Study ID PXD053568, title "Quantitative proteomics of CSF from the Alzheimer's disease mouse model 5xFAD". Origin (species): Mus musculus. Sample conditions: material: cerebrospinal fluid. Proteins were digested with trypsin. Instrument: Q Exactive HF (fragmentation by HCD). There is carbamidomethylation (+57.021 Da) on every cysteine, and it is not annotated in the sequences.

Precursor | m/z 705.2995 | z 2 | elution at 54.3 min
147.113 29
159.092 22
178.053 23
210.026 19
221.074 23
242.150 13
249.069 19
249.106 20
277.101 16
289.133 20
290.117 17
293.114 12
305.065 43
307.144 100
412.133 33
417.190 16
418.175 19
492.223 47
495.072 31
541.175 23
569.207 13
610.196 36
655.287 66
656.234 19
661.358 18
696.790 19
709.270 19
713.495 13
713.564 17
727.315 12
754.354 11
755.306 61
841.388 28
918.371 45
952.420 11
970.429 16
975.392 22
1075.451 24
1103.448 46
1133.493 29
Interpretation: unassigned
Measured neutral mass: 1408.584 Da